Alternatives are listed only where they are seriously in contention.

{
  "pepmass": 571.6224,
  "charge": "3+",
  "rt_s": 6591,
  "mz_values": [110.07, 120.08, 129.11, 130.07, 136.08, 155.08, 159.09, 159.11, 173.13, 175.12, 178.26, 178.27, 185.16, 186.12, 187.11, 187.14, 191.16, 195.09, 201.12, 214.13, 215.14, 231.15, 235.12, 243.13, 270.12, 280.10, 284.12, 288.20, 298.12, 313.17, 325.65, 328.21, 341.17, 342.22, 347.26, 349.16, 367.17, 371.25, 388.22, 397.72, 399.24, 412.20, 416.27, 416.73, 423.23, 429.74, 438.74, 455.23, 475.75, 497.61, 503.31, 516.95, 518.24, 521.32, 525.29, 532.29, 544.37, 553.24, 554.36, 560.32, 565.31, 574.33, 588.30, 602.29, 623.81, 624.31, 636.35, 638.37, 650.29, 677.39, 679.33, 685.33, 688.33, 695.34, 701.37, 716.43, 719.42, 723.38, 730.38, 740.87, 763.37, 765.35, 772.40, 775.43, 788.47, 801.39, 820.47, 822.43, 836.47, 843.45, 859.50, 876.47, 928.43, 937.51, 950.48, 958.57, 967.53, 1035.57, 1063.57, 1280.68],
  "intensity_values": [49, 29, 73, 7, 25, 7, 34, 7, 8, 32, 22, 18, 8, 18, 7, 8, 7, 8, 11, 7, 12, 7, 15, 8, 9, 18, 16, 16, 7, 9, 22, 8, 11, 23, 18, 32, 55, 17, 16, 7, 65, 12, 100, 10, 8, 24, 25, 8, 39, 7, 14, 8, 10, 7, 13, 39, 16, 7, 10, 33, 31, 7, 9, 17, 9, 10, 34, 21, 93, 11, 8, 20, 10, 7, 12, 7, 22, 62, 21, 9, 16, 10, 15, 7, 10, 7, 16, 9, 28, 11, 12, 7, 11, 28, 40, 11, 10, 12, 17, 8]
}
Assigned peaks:
270.12	y3 +HGG
367.17	y4 +P
553.24	y6 +AD
650.29	y7 +P
325.65	y7²⁺
763.37	y8 +L
214.13	b2 +GR
521.32	b5 +PPI
636.35	b6 +D
822.43	b7 +W
950.48	b8 +Q
475.75	b8²⁺
1063.57	b9 +L
532.29	b9²⁺
349.16	y4-H2O
503.31	b5-H2O
1035.57	a9
284.12	int(PAD)
423.23	int(PPID)
518.24	int(PADPH)
525.29	int(WQLP)
110.07	imm. H
159.09	imm. W
Putative peptide: GRPPIDWQLPADPHGG, 99%
Calculated monoisotopic mass: 1711.8431 Da | Explained intensity: 31% | Bond coverage: 9 of 15 | Protein: Uracil-DNA glycosylase (ung, Q2K580) | Species: Rhizobium etli | Observed mass: 1711.845 Da

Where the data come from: Source organism: Rhizobium etli CFN 42. Sample conditions: strain: CFN42; material: free-living cells; setting: free-living culture; time: 6 h growth; medium: minimal medium with ammonium chloride and succinate. The enzyme used for digestion was trypsin. The fragmentation method was HCD, and the measurements were made on LTQ.